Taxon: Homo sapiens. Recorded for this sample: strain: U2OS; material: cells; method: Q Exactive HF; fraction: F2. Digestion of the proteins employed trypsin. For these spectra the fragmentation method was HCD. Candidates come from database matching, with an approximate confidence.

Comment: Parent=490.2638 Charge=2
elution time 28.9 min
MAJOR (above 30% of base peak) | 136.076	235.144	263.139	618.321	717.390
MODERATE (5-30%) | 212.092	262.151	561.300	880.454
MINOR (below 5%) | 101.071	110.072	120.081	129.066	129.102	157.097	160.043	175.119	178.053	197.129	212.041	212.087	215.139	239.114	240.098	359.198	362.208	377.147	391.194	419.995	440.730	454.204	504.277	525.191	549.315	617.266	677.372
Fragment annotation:
VG-CO internal 129.102
imm Y 136.076
VG internal 157.097
y1 175.119
a2 235.144
y2 262.151
b2 263.139
y7++ 359.198
b3 362.208
y3 391.194
y8++ 440.730
y4 504.277
y5 561.300
y6 618.321
y7 717.390
y8 880.454
Proposed sequence: VYVGGLESR
Certainty: near certain, 99%
Modified residues: none
Share of listed intensity explained: 91%
Bond coverage: 8 of 8
Source protein: Cyclic AMP-responsive element-binding protein 3 (CREB3, O43889)
Protein positions: 173-181
Measured neutral mass: 978.513 Da
Order taken from the database: none